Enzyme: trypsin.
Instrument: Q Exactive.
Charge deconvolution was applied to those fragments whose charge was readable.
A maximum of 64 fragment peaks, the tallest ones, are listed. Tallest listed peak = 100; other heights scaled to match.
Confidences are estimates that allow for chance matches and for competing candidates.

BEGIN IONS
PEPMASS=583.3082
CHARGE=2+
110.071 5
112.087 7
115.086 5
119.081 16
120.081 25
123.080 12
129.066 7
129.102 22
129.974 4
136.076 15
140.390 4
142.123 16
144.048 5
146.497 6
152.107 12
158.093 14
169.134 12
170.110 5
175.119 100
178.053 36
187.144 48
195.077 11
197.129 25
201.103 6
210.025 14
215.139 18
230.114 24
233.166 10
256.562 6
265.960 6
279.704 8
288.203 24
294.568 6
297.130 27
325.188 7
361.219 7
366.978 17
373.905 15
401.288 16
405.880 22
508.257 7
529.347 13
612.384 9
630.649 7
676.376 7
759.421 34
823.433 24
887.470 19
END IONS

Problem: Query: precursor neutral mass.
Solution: Computed: 1164.602 Da. Method: (m/z − 1.00728) × 2.

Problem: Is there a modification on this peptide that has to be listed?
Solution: Yes, as follows: oxidation on M4 and oxidation on M5.

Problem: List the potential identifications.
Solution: LTQM[+15.9949]M[+15.9949]QIIR
Certainty: confident

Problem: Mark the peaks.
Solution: y1 175.119, y2 288.203, y3 401.288, y4 529.347, y5 676.376, b2 215.139, y1-NH3 158.093, y5-CH4SO 612.384, y6-CH4SO 759.421, b2-H2O 197.129, b3-H2O 325.188, a2 187.144, immonium R-NH3 112.087

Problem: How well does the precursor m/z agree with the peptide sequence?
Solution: Taking 583.3070 as the calculated m/z, the error equals +2.0 ppm.

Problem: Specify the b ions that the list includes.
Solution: b2.

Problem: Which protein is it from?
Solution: Uncharacterized protein (Synpcc7942_2006, Q31LN3), residues 198 to 206.